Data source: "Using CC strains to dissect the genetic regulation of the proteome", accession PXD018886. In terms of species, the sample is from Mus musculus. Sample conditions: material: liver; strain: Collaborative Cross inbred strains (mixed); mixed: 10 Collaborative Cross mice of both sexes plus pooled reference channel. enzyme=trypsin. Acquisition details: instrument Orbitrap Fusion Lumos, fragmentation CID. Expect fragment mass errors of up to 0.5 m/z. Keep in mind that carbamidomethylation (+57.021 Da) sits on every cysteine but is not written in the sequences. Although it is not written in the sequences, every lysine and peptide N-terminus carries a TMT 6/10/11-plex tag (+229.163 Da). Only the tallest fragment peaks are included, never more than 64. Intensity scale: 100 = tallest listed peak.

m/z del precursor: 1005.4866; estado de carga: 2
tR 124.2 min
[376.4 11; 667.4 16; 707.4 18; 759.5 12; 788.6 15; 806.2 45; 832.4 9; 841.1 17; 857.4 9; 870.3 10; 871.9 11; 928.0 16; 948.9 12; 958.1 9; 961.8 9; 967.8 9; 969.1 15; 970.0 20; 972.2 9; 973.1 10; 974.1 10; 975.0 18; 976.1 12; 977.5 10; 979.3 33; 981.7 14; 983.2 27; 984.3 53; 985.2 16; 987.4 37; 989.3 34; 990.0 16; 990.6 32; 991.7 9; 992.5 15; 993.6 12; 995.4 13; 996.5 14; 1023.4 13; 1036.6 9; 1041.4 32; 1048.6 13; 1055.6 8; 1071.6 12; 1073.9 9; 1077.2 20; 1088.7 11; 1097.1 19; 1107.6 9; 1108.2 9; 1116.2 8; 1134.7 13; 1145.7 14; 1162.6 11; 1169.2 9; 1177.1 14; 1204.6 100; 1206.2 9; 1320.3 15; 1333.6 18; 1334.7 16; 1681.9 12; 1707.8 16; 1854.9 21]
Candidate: FSETFSLYPQFMFH
Certainty: possible
Next best: nothing close
Labelled peaks: y6 at 806.2, b5 at 841.1, precursor-18^2 at 996.5, b7-18 at 1023.4, b7 at 1041.4, y9 at 1169.2, b8 at 1204.6, b12 at 1707.8, b13 at 1854.9